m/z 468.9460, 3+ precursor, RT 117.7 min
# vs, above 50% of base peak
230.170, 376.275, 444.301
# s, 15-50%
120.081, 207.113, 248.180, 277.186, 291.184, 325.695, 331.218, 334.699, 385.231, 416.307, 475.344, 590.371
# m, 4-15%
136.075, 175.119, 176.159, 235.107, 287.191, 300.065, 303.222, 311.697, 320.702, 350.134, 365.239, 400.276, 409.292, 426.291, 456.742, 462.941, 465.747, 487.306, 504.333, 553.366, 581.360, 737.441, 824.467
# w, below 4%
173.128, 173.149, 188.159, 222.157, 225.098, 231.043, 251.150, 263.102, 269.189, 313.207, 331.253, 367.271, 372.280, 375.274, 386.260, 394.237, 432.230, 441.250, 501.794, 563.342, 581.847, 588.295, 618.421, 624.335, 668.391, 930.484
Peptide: (tmt)-TLHSFDVK(tmt)
Probability correct: 99%
Other candidates: n/a
Theoretical neutral mass: 1403.8178 Da | Share of listed intensity explained: 75% | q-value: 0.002 | Precursor neutral mass: 1403.816 Da | Termini: one end was not made by the enzyme | Residues whose order the peaks leave open: none
Identified fragments: 120.08 is imm. F, 207.11 is internal SF-CO, 225.10 is internal HS, 230.17 is tag ion, 235.11 is internal SF, 251.15 is internal LH, 263.10 is internal FD, 291.18 is b3++, 303.22 is a1, 325.70 is b4-H2O++, 331.22 is b1, 334.70 is b4++, 350.13 is internal SFD, 376.28 is y1, 416.31 is a2, 426.29 is b2-H2O, 444.30 is b2, 456.74 is b6-H2O++, 462.94 is prec-H2O+++, 465.75 is b6++, 475.34 is y2, 553.37 is a3, 581.36 is b3, 590.37 is y3, 668.39 is b4, 737.44 is y4, 824.47 is y5, 930.48 is b6

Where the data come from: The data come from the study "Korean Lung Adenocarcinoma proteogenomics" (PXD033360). Organism(s): Homo sapiens. Experimental condition: material: lung tissue; clinical group: never-smoker lung adenocarcinoma without EGFR or ALK alteration; extract: tryptic peptides, high-pH reversed-phase fraction, global proteome; fraction: 9. Enzyme: trypsin. Acquisition: HCD on Q Exactive.